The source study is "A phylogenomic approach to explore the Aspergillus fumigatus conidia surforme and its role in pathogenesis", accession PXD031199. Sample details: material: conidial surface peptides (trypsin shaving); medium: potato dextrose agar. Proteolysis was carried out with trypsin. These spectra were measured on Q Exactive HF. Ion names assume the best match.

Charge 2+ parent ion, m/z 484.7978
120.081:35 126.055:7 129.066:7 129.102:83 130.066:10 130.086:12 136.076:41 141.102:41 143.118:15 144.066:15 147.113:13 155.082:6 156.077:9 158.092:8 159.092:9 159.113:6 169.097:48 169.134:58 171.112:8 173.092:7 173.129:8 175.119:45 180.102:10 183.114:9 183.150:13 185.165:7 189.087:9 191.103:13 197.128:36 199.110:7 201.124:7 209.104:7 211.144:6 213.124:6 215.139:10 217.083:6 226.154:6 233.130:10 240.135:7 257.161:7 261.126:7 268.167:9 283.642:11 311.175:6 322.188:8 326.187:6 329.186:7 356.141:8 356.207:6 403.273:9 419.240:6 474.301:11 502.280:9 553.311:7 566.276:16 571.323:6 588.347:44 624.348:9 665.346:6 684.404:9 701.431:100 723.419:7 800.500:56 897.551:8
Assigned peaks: 175.119 is y1 +R; 474.301 is y4 +TVV; 588.347 is y5 +N; 701.431 is y6 +L; 800.500 is y7 +V; 897.551 is y8 +P; 169.097 is b2 +AP; 268.167 is b3 +V; 158.092 is y1-NH3; 257.161 is y2-NH3; 571.323 is y5-NH3; 684.404 is y6-NH3; 141.102 is a2
Candidates, best first:
#1 APVLNTVVR	0.99
Modified residues: none
Formula: C43H77N13O12
Precursor error: -0.4 ppm
Cleavages seen: 6 of 8
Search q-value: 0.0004